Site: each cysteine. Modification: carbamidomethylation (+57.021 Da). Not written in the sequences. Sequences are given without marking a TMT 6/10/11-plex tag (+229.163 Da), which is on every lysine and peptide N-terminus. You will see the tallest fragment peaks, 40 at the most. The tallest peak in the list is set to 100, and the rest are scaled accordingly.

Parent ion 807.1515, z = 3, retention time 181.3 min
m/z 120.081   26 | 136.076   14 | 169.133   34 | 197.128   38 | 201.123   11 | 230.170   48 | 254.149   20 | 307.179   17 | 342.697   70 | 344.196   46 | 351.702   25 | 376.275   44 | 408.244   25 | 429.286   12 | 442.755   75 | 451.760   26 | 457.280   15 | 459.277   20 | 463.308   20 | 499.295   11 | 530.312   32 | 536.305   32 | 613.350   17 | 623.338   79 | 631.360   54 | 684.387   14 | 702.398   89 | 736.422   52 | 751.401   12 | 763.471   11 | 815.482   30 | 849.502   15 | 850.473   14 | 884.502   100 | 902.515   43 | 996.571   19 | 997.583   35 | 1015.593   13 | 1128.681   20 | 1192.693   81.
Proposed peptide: SAAATALSLLVPVFIISCK - confident, 99%
Modifications: only the fixed ones | Chemical formula: C106[13C]8H193N23[15N]2O29S | Theoretical neutral mass: 2418.4326 Da | Precursor mass error: +0.0 ppm | Share of listed intensity explained: 74% | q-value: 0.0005 | From protein: Focadhesin (FOCAD, Q5VW36) | Protein's organism: Homo sapiens | Residues whose order the peaks leave open: S1-A3, P12-V13
Peak assignments: Imm-F = 120.081, int. VP-CO = 169.133, int. VP = 197.128, int. LS = 201.123, tag ion = 230.170, int. PVF = 344.196, y1 = 376.275, int. PVFI = 457.280, b3 = 459.277, b4 = 530.312, y2 = 536.305, b5-H2O = 613.350, y3 = 623.338, b5 = 631.360, b6-H2O = 684.387, b6 = 702.398, y4 = 736.422, b7 = 815.482, y5 = 849.502, b8-H2O = 884.502, b8 = 902.515, y6 = 996.571, b9-H2O = 997.583, b9 = 1015.593, b10 = 1128.681, y8 = 1192.693

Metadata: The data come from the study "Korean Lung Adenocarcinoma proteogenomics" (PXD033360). Taxon: Homo sapiens. Sample conditions: material: lung tissue; clinical group: never-smoker lung adenocarcinoma without EGFR or ALK alteration; extract: tryptic peptides, high-pH reversed-phase fraction, global proteome; fraction: 23. The peptides result from digestion with trypsin. MS/MS on Q Exactive, fragmentation by HCD.